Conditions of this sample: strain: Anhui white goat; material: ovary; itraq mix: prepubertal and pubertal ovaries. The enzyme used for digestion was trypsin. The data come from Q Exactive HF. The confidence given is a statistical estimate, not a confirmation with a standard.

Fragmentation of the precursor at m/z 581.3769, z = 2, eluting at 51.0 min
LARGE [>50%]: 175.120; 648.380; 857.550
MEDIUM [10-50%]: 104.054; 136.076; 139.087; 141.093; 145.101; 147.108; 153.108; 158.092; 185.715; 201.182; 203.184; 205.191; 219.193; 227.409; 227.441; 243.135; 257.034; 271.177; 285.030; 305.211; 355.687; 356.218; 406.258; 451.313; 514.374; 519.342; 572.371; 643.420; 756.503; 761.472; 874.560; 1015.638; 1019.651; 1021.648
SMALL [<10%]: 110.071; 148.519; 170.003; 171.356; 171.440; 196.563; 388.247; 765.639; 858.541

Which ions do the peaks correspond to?
175.120: y1 +R, 514.374: y4 +LLL, 643.420: y5 +E, 756.503: y6 +I, 406.258: b1 +[+304.2054]-T, 519.342: b2 +I, 648.380: b3 +E, 761.472: b4 +L, 874.560: b5 +L, 158.092: y1-NH3, 271.177: y2-NH3, 572.371: prec-H2O++, 356.218: internal IEL, 305.211: tag ion

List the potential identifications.
  [+304.2054]-TIELLLR 0.99

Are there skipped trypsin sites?
None.